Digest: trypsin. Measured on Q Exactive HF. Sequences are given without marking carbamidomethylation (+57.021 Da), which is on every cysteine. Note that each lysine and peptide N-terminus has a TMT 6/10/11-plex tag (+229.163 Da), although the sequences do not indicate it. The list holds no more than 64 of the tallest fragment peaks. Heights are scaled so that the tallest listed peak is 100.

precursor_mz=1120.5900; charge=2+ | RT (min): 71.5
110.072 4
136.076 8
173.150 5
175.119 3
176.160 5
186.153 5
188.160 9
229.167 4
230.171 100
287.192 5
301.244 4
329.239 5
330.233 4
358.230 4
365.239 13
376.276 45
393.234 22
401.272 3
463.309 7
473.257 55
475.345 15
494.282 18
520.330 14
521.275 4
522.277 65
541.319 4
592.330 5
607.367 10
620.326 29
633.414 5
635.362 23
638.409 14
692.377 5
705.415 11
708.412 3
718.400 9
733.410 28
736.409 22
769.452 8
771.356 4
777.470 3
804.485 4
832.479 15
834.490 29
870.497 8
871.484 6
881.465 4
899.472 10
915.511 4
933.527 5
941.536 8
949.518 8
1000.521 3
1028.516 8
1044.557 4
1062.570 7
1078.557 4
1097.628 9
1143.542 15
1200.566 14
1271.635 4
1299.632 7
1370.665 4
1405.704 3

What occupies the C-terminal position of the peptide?
That is lysine (K).

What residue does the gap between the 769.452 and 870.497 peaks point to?
Spacing 101.045 -> threonine (T), residue mass 101.048.

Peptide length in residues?
A total of 15 residues.

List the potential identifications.
YEITYEDGVATMYVK [secure, 99%]

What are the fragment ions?
  136.08 immonium Y
  230.17 whole tag
  365.24 a1
  376.28 y1
  393.23 b1
  475.35 y2
  494.28 a2
  522.28 b2
  607.37 a3
  635.36 b3
  638.41 y3
  708.41 a4
  718.40 b4-18
  736.41 b4
  769.45 y4
  870.50 y5
  871.48 a5
  881.47 b5-18
  899.47 b5
  941.54 y6
  1000.52 a6
  1028.52 b6
  1097.63 y8
  1143.54 b7
  1200.57 b8
  1271.64 a9
  1299.63 b9
  1370.67 b10

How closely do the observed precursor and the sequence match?
A theoretical m/z of 1120.5817 puts the error at +7.4 ppm.

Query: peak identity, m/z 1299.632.
The ion observed at m/z 1299.632 is b9. It represents the first 9 residues (YEITYEDGV), charge 1+.